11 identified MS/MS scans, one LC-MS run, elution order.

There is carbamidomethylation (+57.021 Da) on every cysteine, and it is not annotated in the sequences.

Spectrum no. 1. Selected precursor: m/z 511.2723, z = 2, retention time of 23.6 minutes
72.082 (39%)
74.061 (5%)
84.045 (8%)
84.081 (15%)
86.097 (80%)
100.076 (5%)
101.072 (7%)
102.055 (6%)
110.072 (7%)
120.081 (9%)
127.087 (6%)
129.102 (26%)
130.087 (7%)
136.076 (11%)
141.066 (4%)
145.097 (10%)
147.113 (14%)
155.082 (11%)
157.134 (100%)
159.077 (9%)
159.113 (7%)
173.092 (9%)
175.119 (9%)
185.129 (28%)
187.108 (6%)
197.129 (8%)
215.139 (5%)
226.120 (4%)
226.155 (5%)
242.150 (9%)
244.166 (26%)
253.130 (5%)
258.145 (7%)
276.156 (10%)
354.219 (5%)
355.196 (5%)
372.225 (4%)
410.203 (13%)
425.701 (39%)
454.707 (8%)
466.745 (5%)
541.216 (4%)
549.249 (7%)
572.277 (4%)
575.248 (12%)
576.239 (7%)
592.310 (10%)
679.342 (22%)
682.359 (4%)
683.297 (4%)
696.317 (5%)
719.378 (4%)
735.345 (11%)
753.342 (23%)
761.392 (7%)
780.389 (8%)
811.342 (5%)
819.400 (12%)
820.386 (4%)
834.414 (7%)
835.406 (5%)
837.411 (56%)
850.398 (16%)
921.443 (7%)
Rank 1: ALGTSGYQPK
Certainty: 0.99
Protein match: UDP-N-acetylmuramoylalanine--D-glutamate ligase (murD, A0AAQ0F9V3)
Precursor neutral mass: 1020.530 Da
Labelled peaks:
74.061 immonium T
84.045 immonium Q-NH3
84.081 immonium K-NH3
86.097 immonium L/I
101.072 immonium Q
129.102 y1-H2O
130.087 y1-NH3
136.076 immonium Y
141.066 internal GT-H2O
147.113 y1
157.134 a2
159.077 internal GT
185.129 b2
226.120 internal QP
226.155 y2-H2O
242.150 b3
244.166 y2
355.196 y3-NH3
372.225 y3
410.203 y8-H2O 2+
466.745 y9-H2O 2+
592.310 y5
679.342 y6
780.389 y7
819.400 y8-H2O
820.386 y8-NH3
837.411 y8

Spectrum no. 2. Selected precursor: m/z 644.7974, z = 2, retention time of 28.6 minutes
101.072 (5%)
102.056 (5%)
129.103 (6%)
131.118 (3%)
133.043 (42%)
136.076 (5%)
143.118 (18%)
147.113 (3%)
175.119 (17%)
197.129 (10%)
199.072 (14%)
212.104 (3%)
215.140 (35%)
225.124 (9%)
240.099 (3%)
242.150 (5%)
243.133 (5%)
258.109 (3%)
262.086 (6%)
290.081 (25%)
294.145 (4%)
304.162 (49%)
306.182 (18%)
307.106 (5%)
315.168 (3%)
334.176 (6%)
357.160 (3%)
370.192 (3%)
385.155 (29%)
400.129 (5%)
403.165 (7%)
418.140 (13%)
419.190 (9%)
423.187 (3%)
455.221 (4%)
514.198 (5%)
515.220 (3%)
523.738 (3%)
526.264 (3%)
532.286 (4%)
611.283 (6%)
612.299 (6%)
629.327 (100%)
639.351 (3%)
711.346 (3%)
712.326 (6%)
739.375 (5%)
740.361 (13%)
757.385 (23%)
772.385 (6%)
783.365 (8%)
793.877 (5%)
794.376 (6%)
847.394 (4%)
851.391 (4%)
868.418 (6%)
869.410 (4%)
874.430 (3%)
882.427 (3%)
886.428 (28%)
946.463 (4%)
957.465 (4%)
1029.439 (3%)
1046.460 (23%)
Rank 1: ELCEQPLDER
Certainty: 0.99
Precursor neutral mass: 1287.580 Da
Labelled peaks:
101.072 immonium Q
102.056 a1
133.043 immonium C(cam)
175.119 y1
215.140 a2
225.124 b2-H2O
240.099 internal EQ-H2O
243.133 b2
258.109 internal EQ
262.086 internal CE-CO
290.081 internal CE
304.162 y2
315.168 y5 2+
370.192 y6-H2O 2+
385.155 b3-H2O
400.129 internal CEQ-H2O
403.165 b3
418.140 internal CEQ
419.190 y3
514.198 b4-H2O
515.220 y8-NH3 2+
523.738 y8 2+
612.299 y5-NH3
629.327 y5
739.375 y6-H2O
740.361 y6-NH3
757.385 y6
868.418 y7-H2O
869.410 y7-NH3
886.428 y7
1029.439 y8-NH3
1046.460 y8

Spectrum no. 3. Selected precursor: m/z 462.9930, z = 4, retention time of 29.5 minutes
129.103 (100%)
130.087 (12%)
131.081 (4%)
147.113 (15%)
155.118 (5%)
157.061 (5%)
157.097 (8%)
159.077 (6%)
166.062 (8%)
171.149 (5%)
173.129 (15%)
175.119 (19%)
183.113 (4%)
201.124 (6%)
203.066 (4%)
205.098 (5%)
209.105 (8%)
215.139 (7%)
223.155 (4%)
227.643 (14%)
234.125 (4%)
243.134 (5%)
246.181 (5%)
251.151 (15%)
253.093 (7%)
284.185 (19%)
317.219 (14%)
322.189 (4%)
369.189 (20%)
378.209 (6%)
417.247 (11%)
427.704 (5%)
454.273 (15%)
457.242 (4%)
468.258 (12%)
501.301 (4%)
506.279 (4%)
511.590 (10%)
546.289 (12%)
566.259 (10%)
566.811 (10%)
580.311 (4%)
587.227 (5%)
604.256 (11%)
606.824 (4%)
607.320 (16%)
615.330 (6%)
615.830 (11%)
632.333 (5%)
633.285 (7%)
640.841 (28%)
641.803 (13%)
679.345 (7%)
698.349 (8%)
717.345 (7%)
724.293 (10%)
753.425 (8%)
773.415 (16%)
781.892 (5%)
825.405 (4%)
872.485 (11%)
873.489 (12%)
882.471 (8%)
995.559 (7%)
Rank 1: KASDSDIHLEADIHAVK
Certainty: 0.99
Precursor neutral mass: 1847.943 Da
Labelled peaks:
129.103 y1-H2O
130.087 y1-NH3
147.113 y1
183.113 b2-NH3
227.643 y4 2+
246.181 y2
284.185 y5 2+
317.219 y3
322.189 internal IHA
378.209 y10 3+
427.704 b8 2+
454.273 y4
511.590 b14 3+
566.811 y10 2+
587.227 b6-NH3
604.256 b6
633.285 b12-NH3 2+
641.803 b12 2+
698.349 b13 2+
717.345 b7
753.425 y7
781.892 y14 2+
825.405 y15 2+
882.471 y8
995.559 y9
Likely also present: GVNDKVNIEIER (3+, m/z 462.59): b2 157.097, y1 175.119, y3 417.247, y4 546.289, y6 773.415, y7 872.485

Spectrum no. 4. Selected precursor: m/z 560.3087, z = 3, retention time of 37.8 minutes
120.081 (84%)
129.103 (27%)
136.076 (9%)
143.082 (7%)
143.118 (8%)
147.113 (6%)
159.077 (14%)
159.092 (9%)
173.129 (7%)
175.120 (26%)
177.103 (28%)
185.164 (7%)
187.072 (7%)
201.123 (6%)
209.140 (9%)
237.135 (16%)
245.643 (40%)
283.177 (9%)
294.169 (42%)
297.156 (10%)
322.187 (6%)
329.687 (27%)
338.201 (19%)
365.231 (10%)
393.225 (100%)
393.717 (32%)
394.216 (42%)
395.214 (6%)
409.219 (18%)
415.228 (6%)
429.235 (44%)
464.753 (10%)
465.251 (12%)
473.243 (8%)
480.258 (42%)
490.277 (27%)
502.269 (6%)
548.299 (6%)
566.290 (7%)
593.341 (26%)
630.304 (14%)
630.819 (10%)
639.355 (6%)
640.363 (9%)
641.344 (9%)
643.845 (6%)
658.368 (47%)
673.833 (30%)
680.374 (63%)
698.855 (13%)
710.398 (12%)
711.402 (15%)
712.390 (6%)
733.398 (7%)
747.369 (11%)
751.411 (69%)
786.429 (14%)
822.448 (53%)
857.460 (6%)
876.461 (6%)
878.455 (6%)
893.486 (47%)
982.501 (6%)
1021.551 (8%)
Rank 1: HVGVPPAQAAASLASFR
Certainty: 0.99
Precursor neutral mass: 1677.904 Da
Labelled peaks:
120.081 immonium F
143.082 internal AA
159.077 internal AS
173.129 internal SL-CO
175.120 y1
201.123 internal SL
209.140 a2
237.135 b2
245.643 b5 2+
294.169 b6 2+
297.156 internal PAQ
322.187 y2
329.687 b7 2+
365.231 a4
393.225 b4
393.717 b8 2+
409.219 y3
429.235 b9 2+
464.753 b10 2+
480.258 y4
490.277 b5
502.269 y10-H2O 2+
593.341 y5
640.363 b7-H2O
643.845 y13 2+
658.368 b7
680.374 y6
733.398 y7-H2O
751.411 y7
786.429 b8
822.448 y8
857.460 b9
876.461 y9-NH3
893.486 y9
1021.551 y10

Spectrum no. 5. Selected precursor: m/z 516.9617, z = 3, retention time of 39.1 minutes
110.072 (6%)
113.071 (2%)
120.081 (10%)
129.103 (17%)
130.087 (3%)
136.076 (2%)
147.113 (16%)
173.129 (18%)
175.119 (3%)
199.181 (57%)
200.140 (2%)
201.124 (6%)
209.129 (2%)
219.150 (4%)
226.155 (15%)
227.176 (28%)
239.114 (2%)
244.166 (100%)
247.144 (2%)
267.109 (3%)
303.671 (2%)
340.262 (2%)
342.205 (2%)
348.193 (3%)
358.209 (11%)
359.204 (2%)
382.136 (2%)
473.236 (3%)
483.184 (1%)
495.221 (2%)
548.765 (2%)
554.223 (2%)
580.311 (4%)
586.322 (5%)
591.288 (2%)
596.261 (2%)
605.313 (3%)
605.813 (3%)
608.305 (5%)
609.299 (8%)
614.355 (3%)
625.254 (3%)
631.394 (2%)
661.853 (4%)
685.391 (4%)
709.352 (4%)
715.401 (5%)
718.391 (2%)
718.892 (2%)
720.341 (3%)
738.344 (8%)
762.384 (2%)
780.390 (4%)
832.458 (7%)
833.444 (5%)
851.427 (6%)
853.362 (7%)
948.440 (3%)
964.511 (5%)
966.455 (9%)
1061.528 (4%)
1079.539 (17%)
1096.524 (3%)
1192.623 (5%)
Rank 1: ILLLDEHTAALDPK
Certainty: 0.99
Precursor neutral mass: 1547.863 Da
Labelled peaks:
110.072 immonium H
129.103 y1-H2O
130.087 y1-NH3
147.113 y1
199.181 a2
226.155 y2-H2O
227.176 b2
239.114 internal HT
244.166 y2
267.109 internal EH
340.262 b3
342.205 internal LLD
358.209 y7 2+
382.136 internal DEH
483.184 internal DEHT
495.221 internal LDEH
548.765 y10 2+
605.313 y11 2+
605.813 y11 2+ 13C
614.355 y6
661.853 y12 2+
715.401 y7
718.391 y13 2+
718.892 y13 2+ 13C
1096.524 y10
Likely also present: SLFVIDPNK (2+, m/z 516.79): b2 201.124, b3 348.193, y4 473.236, y5 586.322, y6 685.391, y7 832.458

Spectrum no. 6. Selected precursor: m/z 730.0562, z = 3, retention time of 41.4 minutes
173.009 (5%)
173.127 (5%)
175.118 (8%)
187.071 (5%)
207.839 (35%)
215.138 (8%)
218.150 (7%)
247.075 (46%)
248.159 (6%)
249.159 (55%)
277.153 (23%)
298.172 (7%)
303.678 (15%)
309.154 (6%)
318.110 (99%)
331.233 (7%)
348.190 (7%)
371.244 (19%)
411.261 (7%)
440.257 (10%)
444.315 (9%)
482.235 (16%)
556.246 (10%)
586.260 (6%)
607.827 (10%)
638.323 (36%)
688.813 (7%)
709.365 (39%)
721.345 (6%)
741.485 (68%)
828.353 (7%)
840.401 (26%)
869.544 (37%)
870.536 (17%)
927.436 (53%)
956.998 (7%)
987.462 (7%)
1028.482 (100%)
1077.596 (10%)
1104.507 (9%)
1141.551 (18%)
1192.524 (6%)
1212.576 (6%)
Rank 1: IYAAFHEASNSQGAPTVILAK
Certainty: 0.90
Precursor neutral mass: 2187.147 Da
Labelled peaks:
218.150 y2
249.159 a2
277.153 b2
331.233 y3
348.190 b3
371.244 y7 2+
411.261 internal PTVI
444.315 y4
688.813 b13 2+
741.485 y7
869.544 y9
1104.507 b10

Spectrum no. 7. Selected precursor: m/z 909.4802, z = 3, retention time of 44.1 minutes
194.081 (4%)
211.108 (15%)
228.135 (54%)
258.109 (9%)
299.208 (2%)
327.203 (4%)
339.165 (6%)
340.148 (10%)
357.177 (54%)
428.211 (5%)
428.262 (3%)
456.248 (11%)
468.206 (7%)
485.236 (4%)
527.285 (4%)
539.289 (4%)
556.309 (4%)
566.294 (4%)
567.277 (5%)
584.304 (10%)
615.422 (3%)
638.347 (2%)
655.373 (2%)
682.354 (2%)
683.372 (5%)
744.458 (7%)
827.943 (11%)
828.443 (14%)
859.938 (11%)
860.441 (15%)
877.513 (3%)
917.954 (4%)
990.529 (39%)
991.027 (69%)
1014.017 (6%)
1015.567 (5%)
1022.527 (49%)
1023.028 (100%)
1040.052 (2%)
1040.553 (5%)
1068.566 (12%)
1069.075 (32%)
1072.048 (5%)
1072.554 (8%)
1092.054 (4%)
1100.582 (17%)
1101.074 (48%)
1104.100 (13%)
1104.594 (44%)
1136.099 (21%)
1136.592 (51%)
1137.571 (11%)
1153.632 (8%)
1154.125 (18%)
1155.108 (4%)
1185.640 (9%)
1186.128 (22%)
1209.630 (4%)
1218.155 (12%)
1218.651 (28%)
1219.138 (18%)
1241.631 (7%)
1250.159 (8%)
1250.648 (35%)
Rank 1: VQEVAGVPIDM[+15.9949]VSTGPDRDETILLR
Certainty: 0.90
Protein match: Adenylosuccinate synthetase (purA, A0ABD6PZU9)
Precursor neutral mass: 2725.419 Da
Labelled peaks:
211.108 b2-NH3
228.135 b2
299.208 y5-H2O 2+
327.203 internal VAGV
339.165 b3-H2O
340.148 b3-NH3
357.177 b3
456.248 b4
527.285 b5
556.309 a6
566.294 b6-H2O
567.277 b6-NH3
584.304 b6
615.422 y5
683.372 b7
744.458 y6
827.943 y15-CH4SO 2+
828.443 y15-CH4SO 2+ 13C
859.938 y15 2+
860.441 y15 2+ 13C
990.529 b10-H2O
1014.017 y18-NH3 2+
1022.527 y18 2+
1023.028 y18 2+ 13C
1068.566 y20-CH4SO 2+
1072.048 y19 2+
1072.554 y19 2+ 13C
1092.054 y20-NH3 2+
1100.582 y20 2+
1136.099 y21 2+
1136.592 y21 2+ 13C
1137.571 b11-H2O
1153.632 y22-CH4SO 2+
1154.125 y22-CH4SO 2+ 13C
1185.640 y22 2+
1218.155 y23-CH4SO 2+
1218.651 y23-CH4SO 2+ 13C
1241.631 y23-NH3 2+
1250.159 y23 2+

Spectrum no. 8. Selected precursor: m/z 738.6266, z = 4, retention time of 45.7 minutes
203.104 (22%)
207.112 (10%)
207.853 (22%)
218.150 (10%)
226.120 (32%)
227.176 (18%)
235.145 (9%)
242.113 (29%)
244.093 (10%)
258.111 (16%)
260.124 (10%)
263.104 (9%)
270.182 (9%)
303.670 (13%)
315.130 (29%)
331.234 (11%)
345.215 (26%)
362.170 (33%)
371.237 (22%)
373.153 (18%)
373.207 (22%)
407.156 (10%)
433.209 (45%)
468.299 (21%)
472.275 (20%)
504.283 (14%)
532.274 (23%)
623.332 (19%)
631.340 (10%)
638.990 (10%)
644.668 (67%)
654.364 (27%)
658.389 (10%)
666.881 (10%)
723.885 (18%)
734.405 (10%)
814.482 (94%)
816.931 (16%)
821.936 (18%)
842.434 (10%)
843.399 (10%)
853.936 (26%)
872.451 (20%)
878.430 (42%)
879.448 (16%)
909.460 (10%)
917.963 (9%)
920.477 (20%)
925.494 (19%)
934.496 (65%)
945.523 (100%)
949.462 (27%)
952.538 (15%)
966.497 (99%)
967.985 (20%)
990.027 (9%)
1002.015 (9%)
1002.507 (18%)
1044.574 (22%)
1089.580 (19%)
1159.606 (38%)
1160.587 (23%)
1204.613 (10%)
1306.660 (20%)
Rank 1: TTGIVYGGEAAPQM[+15.9949]IELDHNALWHALK
Certainty: 0.99
Protein match: Large ribosomal subunit protein bL25 (rplY, A0AB74CY01)
Precursor neutral mass: 2950.477 Da
Labelled peaks:
203.104 b2
242.113 b3-H2O
244.093 internal GGE
258.111 internal GEA
260.124 b3
270.182 internal GIV
315.130 internal GGEA
331.234 y3
345.215 a4
373.153 internal PQM[+15.9949]
373.207 b4
407.156 internal YGGE
468.299 y4
472.275 b5
644.668 y16 3+
654.364 y5
723.885 y12 2+
821.936 y14-CH4SO 2+
853.936 y14 2+
878.430 b9
909.460 y15-NH3 2+
917.963 y15 2+
934.496 y16-CH4SO 2+
949.462 b10
952.538 y8
966.497 y16 2+
1002.015 y17 2+
1002.507 b11-H2O
1089.580 y9
1204.613 y10
Likely also present: AVFDVMGVQNVVAK (2+, m/z 738.90): y2 218.150, b4 433.209, b5 532.274, y6 658.389, y8 814.482, y9 945.523

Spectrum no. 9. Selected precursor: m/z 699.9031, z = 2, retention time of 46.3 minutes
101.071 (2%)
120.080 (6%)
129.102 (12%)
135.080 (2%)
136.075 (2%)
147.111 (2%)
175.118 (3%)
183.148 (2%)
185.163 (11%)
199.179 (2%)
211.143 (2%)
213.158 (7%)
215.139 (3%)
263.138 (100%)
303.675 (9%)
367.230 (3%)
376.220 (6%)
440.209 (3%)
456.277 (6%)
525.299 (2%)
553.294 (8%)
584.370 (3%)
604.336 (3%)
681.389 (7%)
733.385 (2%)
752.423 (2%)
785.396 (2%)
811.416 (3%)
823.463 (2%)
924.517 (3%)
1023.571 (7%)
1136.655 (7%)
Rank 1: YVLAHLDELVVK
Certainty: 0.90
Protein match: Circularly permuted ATP-grasp type 2 domain-containing protein (C5615_16230, A0A2S8ITG8)
Precursor neutral mass: 1397.792 Da
Labelled peaks:
129.102 y1-H2O
136.075 immonium Y
147.111 y1
185.163 internal VL-CO
213.158 internal VL
263.138 b2
376.220 b3
1023.571 y9
1136.655 y10

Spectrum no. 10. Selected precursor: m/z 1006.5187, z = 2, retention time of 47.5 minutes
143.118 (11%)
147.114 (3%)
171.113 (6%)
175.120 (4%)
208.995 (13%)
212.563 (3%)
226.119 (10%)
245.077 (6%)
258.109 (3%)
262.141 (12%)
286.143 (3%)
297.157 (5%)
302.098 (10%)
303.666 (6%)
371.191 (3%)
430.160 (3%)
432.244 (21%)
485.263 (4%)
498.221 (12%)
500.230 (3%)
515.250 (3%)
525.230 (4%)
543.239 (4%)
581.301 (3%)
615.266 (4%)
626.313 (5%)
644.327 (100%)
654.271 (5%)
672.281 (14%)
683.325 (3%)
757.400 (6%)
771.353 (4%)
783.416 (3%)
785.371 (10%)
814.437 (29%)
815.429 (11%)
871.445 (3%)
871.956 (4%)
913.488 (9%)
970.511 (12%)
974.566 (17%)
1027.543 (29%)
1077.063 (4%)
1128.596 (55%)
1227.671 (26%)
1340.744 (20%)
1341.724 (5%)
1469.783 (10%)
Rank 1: GIDEGAELVTGGVGLPDGVEK
Certainty: 0.99
Protein match: Aldehyde dehydrogenase (WK53_18470, A0AAW3N141)
Precursor neutral mass: 2011.023 Da
Labelled peaks:
143.118 a2
147.114 y1
171.113 b2
245.077 internal DE
258.109 internal EGA
286.143 b3
302.098 internal DEG
371.191 internal GAEL
432.244 y4
498.221 internal PDGVE
515.250 a6
525.230 b6-H2O
543.239 b6
626.313 y6-H2O
644.327 y6
654.271 b7-H2O
672.281 b7
757.400 y7
785.371 b8
814.437 y8
913.488 y9
970.511 y10
1027.543 y11
1128.596 y12
1227.671 y13
1340.744 y14
1469.783 y15

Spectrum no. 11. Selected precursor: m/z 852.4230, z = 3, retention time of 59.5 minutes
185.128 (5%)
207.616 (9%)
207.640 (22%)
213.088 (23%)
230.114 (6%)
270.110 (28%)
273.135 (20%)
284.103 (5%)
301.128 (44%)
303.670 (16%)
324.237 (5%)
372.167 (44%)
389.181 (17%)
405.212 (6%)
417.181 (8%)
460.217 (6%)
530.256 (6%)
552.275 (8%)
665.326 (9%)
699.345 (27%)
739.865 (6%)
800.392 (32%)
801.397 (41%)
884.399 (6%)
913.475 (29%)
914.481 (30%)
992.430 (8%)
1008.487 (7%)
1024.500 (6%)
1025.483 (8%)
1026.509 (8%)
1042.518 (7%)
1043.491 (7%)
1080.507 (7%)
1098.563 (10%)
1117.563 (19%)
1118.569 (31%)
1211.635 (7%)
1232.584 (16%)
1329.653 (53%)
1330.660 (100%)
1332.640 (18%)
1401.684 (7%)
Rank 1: NWAIGLNGDTLAPDGFLTFFTER
Certainty: 0.90
Precursor neutral mass: 2554.247 Da
Labelled peaks:
185.128 internal AI
213.088 internal PD
270.110 internal PDG
273.135 a2
284.103 b2-NH3
301.128 b2
372.167 b3
405.212 y3
530.256 internal PDGFL
552.275 y4
665.326 y11 2+
699.345 y5
800.392 y6
913.475 y7
914.481 y7 13C
1117.563 y9
1232.584 y10
1329.653 y11

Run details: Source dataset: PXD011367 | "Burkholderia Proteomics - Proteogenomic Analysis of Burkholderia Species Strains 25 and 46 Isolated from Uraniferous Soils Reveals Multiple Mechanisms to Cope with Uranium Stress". Taxon: Burkholderia sp. H5.7(2011). Experimental condition: strain: SRS-46; genome: SAMN08567954; material: cells; treatment: untreated (no uranium); dose: 0 µM uranium; time: 1 day; medium: 4 M medium with 0.04% yeast extract. Protease for the digest: trypsin. MS instrument: Q Exactive.